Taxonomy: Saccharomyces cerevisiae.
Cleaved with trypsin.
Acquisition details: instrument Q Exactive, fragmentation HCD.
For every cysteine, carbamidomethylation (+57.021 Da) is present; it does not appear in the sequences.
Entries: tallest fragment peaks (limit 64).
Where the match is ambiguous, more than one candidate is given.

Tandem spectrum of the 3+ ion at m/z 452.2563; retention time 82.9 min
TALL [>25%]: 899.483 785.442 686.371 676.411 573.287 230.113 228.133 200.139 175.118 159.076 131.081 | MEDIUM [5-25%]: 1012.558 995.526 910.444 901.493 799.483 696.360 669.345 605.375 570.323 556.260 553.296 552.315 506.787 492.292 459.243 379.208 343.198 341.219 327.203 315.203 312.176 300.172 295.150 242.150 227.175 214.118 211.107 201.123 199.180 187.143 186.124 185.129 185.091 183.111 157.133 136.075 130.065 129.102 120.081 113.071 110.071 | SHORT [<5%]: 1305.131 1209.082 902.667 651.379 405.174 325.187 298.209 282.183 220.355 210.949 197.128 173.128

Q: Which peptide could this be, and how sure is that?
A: TGALLNVLNFHR
Posterior probability: 99%

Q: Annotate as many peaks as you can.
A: y1 175.118, y2 312.176, y3 459.243, y4 573.287, y5 686.371, y6 785.442, y7 899.483, y8 1012.558, y8 2+ 506.787, b2 159.076, b3 230.113, b4 343.198, b6 570.323, y2-NH3 295.150, y4-NH3 556.260, y5-NH3 669.345, b4-H2O 325.187, b6-H2O 552.315, b6-NH3 553.296, b7-H2O 651.379, a2 131.081, a4 315.203, int AL-CO 157.133, int AL 185.129, int NV-CO 186.124, int LL-CO 199.180, int LN-CO 200.139, int NV 214.118, int LL 227.175, int LN 228.133, int GAL 242.150, int ALL 298.209, int LNV 327.203, int LLN 341.219, imm(H) 110.071, imm(F) 120.081

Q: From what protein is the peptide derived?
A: SIR4-interacting protein SIF2 (SIF2, P38262), residues 250 to 261.

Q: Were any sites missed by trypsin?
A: The peptide contains none.

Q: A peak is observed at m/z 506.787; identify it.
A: That's y8 2+ at m/z 506.787, in other words the last 8 residues (LNVLNFHR), charge 2+.

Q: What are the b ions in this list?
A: b2, b3, b4 and b6.